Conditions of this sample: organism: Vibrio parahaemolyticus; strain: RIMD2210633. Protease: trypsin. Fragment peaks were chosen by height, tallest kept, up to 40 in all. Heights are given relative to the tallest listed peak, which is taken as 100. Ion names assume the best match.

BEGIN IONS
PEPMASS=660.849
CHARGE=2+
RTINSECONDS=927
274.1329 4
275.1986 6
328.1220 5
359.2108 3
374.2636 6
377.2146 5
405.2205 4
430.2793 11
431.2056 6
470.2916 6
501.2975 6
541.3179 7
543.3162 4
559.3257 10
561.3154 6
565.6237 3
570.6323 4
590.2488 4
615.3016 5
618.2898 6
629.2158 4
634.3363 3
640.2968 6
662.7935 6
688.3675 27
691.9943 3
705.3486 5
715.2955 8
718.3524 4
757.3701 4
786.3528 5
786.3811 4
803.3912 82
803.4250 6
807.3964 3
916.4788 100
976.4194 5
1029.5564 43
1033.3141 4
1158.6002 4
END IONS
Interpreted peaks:
- 430.2793: y4+
- 559.3257: y5+ +E
- 688.3675: y6+ +E
- 803.3912: y7+ +D
- 916.4788: y8+ +I
- 1029.5564: y9+ +L
- 405.2205: b4+
- 541.3179: y5-H2O+
- 786.3528: y7-NH3+
- 1158.6002: y10-H2O+
Ranked matches: {"GSFLIDEEGVVR": "high, 98%"}
Calculated mass: 1319.6721 Da | Observed mass: 1319.683 Da